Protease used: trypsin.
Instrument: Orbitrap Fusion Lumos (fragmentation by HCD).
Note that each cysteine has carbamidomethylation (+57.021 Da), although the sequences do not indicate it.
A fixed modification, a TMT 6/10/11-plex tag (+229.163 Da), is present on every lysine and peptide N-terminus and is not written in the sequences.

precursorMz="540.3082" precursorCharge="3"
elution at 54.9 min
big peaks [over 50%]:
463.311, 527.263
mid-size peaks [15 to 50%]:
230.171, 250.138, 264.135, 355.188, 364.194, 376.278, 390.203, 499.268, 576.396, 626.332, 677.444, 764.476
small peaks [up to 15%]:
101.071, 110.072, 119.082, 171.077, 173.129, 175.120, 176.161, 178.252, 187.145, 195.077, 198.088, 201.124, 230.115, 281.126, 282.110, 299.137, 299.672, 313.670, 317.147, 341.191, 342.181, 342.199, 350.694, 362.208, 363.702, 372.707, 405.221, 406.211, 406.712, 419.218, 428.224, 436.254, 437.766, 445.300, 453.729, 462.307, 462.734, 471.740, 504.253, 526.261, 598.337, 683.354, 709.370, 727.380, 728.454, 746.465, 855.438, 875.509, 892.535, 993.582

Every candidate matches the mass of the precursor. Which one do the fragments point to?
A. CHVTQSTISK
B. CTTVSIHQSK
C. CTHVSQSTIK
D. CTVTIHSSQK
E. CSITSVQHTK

Option: A; peptide: CHVTQSTISK. The b and y ions that match come to 17 for A, 3 for B, 7 for C, 2 for D and 2 for E.

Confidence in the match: 99%
Peak labels:
ion	m/z
imm Q	101.071
imm H	110.072
VT-CO internal	173.129
VT internal	201.124
TQ internal	230.115
cleaved tag	230.171
b2++	264.135
TQS-H2O internal	299.137
b3++	313.670
TQS internal	317.147
b4-H2O++	355.188
a1	362.208
b4++	364.194
y1	376.278
b1	390.203
b5-H2O++	419.218
b5++	428.224
y6-H2O++	437.766
y2-H2O	445.300
b6-H2O++	462.734
y2	463.311
b6++	471.740
a2	499.268
b2	527.263
y3	576.396
a3	598.337
b3	626.332
y4	677.444
b4-H2O	709.370
b4	727.380
y5-H2O	746.465
y5	764.476
b5	855.438
y6-NH3	875.509
y6	892.535
y7	993.582